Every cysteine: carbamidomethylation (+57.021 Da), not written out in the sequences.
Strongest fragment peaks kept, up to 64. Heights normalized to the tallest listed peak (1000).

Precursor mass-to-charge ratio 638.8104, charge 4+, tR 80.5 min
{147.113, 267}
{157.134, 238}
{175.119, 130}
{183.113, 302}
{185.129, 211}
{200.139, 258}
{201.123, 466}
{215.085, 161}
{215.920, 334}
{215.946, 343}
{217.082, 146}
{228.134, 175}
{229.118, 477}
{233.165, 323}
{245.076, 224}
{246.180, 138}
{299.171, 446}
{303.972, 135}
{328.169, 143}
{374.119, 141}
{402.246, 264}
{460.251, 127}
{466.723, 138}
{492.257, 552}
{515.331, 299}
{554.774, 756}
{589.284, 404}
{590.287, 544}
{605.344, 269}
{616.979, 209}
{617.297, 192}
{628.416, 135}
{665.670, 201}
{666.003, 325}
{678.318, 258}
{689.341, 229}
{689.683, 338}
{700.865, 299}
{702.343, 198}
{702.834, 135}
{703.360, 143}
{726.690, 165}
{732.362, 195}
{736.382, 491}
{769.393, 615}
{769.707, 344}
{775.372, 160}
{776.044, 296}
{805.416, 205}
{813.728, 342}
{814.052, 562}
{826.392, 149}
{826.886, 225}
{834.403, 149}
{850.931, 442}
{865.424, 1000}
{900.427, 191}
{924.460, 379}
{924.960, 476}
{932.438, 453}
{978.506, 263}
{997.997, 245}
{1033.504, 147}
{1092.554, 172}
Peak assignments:
mz,ion
147.113,y1
246.180,y2
700.865,y13++
769.393,y14++
850.931,y15++
924.460,y16++
997.997,y17++
665.670,y17+++
1033.504,y18++
689.341,y18+++
732.362,y19+++
775.372,y20+++
813.728,y21+++
229.118,b2
201.123,a2
299.171,int(GIAG)
374.119,int(DEE)
666.003,y17+++ isotope
924.960,y16++ isotope
Matches:
- LDEEAFFYHSNCREPGIAGLVK: 0.99
Modified residues: only the fixed ones
Precursor error: -1.6 ppm
Explained intensity: 32%
Protein match: Thymocyte nuclear protein 1 (THYN1, A0AAA9TG00)
Species: Bos taurus
Order taken from the database: S10-L20

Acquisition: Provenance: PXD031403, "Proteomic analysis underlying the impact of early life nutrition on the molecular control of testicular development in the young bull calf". Taxonomy: Bos taurus. Testis tissue homogenized, digested with PreOmics iST kit; label-free DDA on Q Exactive HF-X with M-Class UPLC, C18 column, 85 min gradient. Protein cleavage by trypsin. The peptide ions were fragmented by HCD.